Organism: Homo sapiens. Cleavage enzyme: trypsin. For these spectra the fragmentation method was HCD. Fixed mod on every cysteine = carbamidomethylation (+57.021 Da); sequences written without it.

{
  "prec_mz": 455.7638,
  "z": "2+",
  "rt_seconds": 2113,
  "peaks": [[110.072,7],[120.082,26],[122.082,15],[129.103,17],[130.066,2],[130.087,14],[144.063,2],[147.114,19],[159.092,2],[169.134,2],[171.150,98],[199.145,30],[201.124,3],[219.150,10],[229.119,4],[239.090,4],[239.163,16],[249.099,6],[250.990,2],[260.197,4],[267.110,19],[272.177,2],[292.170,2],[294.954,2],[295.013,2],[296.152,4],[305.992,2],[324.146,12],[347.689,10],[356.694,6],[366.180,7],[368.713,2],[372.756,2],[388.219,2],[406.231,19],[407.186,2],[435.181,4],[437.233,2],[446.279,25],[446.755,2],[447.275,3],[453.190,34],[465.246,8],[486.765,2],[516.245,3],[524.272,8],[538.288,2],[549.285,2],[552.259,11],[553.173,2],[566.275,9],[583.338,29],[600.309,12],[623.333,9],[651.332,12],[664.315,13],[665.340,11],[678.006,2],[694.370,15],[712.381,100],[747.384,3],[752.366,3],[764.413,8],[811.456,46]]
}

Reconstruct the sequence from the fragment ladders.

The precursor is at m/z 455.7638, its charge is 2+, and its neutral mass is 909.513 Da.

We read the y series from the C-terminus, starting from water plus a proton (19.018):
y1 147.114: +128.096 = K
y2 260.197: +113.083 = L/I
y3 446.279: +186.082 = W
y4 583.338: +137.059 = H
y5 712.381: +129.043 = E
y6 811.456: +99.075 = V
Last y -> MH+ (whole peptide): 99.06 = V

For the b series, read from the N-terminus and start from a proton (1.007):
b2 199.145: +198.138 = perhaps V + V
b4 465.246: +266.101 = maybe E + H; order not shown
b5 651.332: +186.086 = W
b6 764.413: +113.081 = L/I
Difference between MH+ less water and the last b ion: 128.10 = K

Match: VVEHWIK, calculated mass 909.507 Da. Note that the steps do not separate L from I.

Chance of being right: 0.99
Annotated peaks: 147.11 y1 | 260.20 y2 | 446.28 y3 | 583.34 y4 | 292.17 y4^2 | 712.38 y5 | 356.69 y5^2 | 811.46 y6 | 406.23 y6^2 | 199.15 b2 | 465.25 b4 | 651.33 b5 | 764.41 b6 | 129.10 y1-H2O | 130.09 y1-NH3 | 694.37 y5-H2O | 347.69 y5-H2O^2 | 171.15 a2 | 623.33 a5 | 446.76 parent-H2O^2 | 201.12 int(VE-CO) | 229.12 int(VE) | 249.10 int(EH-H2O) | 267.11 int(EH) | 296.15 int(HW-CO) | 324.15 int(HW) | 366.18 int(VEH) | 435.18 int(EHW-H2O) | 437.23 int(HWI) | 453.19 int(EHW) | 552.26 int(VEHW) | 566.28 int(EHWI) | 110.07 imm. H | 159.09 imm. W